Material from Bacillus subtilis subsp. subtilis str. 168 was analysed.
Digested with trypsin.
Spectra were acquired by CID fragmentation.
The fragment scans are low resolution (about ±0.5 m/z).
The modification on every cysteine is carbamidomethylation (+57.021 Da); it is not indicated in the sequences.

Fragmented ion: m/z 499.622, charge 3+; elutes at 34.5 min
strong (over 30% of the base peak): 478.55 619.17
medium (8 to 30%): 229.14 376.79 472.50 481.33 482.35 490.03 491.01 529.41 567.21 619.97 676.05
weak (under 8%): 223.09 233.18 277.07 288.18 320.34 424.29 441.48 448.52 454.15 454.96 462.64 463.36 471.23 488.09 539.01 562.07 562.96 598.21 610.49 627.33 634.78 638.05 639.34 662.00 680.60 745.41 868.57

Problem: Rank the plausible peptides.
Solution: M[+15.9949]LNIKEIHELIK
Confidence: high, 99%

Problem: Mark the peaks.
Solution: [(639.34, "y5"), (320.34, "y5^2+"), (376.79, "y6^2+"), (441.48, "y7^2+"), (562.07, "y9^2+"), (488.09, "b4"), (745.41, "b6"), (676.05, "b11^2+"), (471.23, "b4-NH3"), (598.21, "b5-H2O"), (233.18, "a2"), (619.17, "y10^2+ or b10^2+")]

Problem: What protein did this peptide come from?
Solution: Biotin carboxyl carrier protein of acetyl-CoA carboxylase (accB, P49786), residues 1 to 12.

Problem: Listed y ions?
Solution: y5, y6, y7 and y9.

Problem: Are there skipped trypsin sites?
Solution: The number of missed sites is 1: after K5.